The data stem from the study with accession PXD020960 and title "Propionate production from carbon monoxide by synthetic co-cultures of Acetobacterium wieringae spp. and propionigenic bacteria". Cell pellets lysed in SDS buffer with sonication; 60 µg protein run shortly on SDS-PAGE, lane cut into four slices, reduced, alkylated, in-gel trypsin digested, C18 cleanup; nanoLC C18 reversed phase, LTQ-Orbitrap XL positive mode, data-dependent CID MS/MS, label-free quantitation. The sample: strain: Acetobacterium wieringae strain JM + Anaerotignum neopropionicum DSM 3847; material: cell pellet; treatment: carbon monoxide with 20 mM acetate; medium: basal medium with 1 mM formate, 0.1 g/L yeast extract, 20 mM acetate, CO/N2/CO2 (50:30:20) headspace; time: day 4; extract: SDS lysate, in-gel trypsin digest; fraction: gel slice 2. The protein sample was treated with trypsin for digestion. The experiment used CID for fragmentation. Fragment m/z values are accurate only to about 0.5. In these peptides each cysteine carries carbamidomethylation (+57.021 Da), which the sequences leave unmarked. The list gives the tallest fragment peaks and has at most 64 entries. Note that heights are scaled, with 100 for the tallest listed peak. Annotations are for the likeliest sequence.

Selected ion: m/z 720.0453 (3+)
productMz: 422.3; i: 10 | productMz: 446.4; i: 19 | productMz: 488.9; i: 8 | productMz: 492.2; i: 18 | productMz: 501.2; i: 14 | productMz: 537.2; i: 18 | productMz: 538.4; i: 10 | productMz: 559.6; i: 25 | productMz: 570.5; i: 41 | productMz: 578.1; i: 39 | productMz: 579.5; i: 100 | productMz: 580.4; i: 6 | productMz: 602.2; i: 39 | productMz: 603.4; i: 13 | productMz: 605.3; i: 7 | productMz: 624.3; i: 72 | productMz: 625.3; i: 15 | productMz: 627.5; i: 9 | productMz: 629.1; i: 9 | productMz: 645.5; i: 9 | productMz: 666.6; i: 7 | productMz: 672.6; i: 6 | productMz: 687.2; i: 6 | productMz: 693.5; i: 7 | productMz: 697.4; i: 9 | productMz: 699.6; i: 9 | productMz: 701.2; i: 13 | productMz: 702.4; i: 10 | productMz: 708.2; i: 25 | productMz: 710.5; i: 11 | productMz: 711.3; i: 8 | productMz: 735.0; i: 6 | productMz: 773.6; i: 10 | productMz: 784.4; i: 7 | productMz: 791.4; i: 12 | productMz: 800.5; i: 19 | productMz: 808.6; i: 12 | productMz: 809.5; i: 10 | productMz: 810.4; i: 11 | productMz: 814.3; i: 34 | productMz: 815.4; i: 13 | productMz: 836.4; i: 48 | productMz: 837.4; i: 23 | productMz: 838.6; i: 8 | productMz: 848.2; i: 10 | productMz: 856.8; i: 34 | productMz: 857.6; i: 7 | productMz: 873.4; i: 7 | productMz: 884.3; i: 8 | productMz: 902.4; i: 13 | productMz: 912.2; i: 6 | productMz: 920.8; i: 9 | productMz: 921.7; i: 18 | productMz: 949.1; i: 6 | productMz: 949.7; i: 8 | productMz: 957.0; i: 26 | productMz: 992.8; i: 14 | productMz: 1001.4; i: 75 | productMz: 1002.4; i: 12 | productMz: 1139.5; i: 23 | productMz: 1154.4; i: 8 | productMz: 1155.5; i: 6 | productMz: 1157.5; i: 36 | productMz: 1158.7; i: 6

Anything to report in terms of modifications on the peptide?
No, there is none to report.

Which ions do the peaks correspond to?
579.5 -> y11++, 1001.4 -> b9+, 1157.5 -> y11+, 856.8 -> b16++, 957.0 -> b18++, 1139.5 -> y11-H2O+, 800.5 -> b15++ or y15-H2O++, 921.7 -> b17++, 501.2 -> b9++, 992.8 -> b19++, 902.4 -> b8+, 791.4 -> b15-H2O++, 1002.4 -> b9+ isotope, 629.1 -> y12++, 873.4 -> y16++, 784.4 -> b7-NH3+, 605.3 -> b11-H2O++, 693.5 -> b13++, 735.0 -> b14-H2O++, 1158.7 -> y11+ isotope

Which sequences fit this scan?
KINGQEMTVPEGTTILEAAR (secure, 99%)